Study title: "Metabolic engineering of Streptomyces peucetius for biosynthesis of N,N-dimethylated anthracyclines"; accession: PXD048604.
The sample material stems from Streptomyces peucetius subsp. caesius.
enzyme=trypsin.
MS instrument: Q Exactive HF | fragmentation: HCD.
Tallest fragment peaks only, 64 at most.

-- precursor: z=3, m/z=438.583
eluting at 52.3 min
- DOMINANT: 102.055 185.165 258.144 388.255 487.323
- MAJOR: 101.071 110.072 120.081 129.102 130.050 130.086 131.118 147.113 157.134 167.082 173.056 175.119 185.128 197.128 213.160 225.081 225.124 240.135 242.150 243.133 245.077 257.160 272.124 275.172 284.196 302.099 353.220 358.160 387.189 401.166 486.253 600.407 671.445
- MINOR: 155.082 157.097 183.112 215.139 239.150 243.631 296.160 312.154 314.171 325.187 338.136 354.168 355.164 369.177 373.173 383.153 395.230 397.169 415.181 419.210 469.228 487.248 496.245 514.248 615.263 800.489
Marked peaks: Imm-Q (101.07), Imm-E (102.06), a2 (129.10), y1-NH3 (130.09), y1 (147.11), b2 (157.10), y2-H2O (257.16), y2-NH3 (258.14), b3 (272.12), y2 (275.17), int. ALV (284.20), int. IEA-H2O (296.16), int. GDE (302.10), int. IEA (314.17), int. DEI (358.16), a4 (373.17), b4-H2O (383.15), y3 (388.26), b4 (401.17), int. GDEI (415.18), a5 (486.25), y4 (487.32), b5-H2O (496.25), b5 (514.25), y5 (600.41), y6 (671.45), y7 (800.49)
Match: VGDEIEALVLQK
Estimated probability: 0.99
Mods: none
Elemental formula: C58H100N14O20
Monoisotopic mass: 1312.7238 Da
Backbone bonds with an ion: 10 of 11
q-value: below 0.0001
Protein: 30S ribosomal protein S1 (rpsA, A0ABY6I3I2)
Protein positions: 85-96
Taxon: Streptomyces peucetius
Neutral mass: 1312.727 Da
Residues whose order the peaks leave open: V1-G2